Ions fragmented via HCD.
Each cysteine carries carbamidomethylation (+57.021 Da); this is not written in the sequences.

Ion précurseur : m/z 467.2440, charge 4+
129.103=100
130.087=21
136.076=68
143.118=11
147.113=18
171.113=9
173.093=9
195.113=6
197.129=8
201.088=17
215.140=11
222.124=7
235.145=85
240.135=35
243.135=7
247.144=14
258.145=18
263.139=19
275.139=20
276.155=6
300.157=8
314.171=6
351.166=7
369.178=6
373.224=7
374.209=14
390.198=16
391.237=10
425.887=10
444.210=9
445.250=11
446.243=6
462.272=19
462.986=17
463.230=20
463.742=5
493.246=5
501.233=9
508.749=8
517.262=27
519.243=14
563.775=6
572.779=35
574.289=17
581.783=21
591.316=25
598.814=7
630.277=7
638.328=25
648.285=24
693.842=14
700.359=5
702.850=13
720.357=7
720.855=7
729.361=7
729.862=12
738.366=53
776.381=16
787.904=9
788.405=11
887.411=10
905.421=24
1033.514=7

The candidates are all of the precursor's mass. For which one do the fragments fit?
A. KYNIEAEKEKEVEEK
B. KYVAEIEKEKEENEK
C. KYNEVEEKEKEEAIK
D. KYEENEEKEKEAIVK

Choice B, KYVAEIEKEKEENEK. b and y ions with a match: 4 for A, 18 for B, 2 for C and 2 for D.

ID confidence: firm
Peak labels: 129.103: y1-H2O | 130.087: y1-NH3 | 136.076: Imm-Y | 143.118: internal VA-CO | 147.113: y1 | 171.113: internal VA | 173.093: internal AE-CO | 201.088: internal AE | 215.140: internal EI-CO | 235.145: internal YV-CO | 243.135: internal EI | 258.145: y2-H2O | 263.139: internal YV | 275.139: b2-NH3 | 276.155: y2 | 300.157: internal VAE | 314.171: internal AEI | 373.224: b3-H2O | 374.209: b3-NH3 | 390.198: y3 | 391.237: b3 | 425.887: y10+++ | 444.210: y7-H2O++ | 445.250: b4-NH3 | 462.272: b4 | 462.986: p-NH3++++ | 501.233: y4-H2O | 508.749: y8-NH3++ | 517.262: y8++ | 519.243: y4 | 572.779: y9-H2O++ | 574.289: b5-NH3 | 581.783: y9++ | 591.316: b5 | 630.277: y5-H2O | 638.328: y10++ | 648.285: y5 | 693.842: y11-H2O++ | 702.850: y11++ | 729.361: y12-H2O++ | 729.862: y12-NH3++ | 738.366: y12++ | 776.381: y6 | 787.904: y13++ | 788.405: y13++ M+1 | 887.411: y7-H2O | 905.421: y7 | 1033.514: y8